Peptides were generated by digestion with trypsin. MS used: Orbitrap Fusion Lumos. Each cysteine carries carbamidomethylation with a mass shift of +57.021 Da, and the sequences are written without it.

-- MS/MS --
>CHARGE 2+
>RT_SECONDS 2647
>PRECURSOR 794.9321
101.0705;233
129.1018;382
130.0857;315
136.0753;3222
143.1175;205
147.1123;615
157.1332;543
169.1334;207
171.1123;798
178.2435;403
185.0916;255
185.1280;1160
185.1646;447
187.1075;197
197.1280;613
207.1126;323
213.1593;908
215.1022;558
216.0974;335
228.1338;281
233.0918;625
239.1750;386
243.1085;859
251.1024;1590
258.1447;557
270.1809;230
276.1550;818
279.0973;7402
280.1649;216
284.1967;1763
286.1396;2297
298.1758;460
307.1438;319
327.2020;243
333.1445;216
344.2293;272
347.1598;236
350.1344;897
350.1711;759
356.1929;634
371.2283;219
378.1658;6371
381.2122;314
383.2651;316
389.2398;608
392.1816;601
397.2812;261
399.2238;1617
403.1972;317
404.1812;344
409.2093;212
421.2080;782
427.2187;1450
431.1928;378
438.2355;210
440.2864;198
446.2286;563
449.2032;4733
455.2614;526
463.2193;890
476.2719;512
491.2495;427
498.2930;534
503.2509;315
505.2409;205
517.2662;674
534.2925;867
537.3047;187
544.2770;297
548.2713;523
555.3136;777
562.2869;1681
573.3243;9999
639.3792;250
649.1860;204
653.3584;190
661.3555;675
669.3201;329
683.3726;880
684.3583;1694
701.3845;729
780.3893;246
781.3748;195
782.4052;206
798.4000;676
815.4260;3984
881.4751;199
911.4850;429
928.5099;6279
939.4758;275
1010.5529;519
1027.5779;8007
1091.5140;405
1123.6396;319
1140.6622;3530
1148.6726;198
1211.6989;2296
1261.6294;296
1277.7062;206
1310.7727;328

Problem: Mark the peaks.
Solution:
ion	m/z
y5	573.32
y9	1027.58
b2	279.10
b3	378.17
y8	928.51
b4	449.20
y7	815.43
y10	1140.66
immonium Y	136.08
internal-DVA	286.14
y11	1211.70
internal-VAI	284.20
y6-17	684.36
b5	562.29
internal-DVAI	399.22
a2	251.10
internal-PSLE	427.22
internal-AI	185.13
internal-IV	213.16
y6-18	683.37
a5	534.29
internal-NQ	243.11
y2	276.16
internal-VA	171.11
a4	421.21
y5-18	555.31
a3	350.17
y6	701.38
y7-17	798.40
b6	661.36
internal-LNQ	356.19
y1	147.11
y3	389.24
internal-DV	215.10
y2-18	258.14
internal-AI-28	157.13
internal-VLNQ	455.26
y9-17	1010.55
y4	476.27
internal-PSL	298.18
internal-IV-28	185.16
y8-17	911.49
y1-18	129.10
b4-18	431.19
y12	1310.77
y10-17	1123.64
internal-VAIV	383.27
y1-17	130.09
b5-18	544.28
internal-LN	228.13
internal-AIVL	397.28
internal-PS	185.09
internal-VLN	327.20
immonium Q	101.07
y3-18	371.23
internal-PSL-18	280.16
internal-VA-28	143.12
internal-IVLN	440.29
internal-DV-28	187.11

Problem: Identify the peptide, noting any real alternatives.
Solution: {"YDVAIVLNQPSLEK": "almost certain"}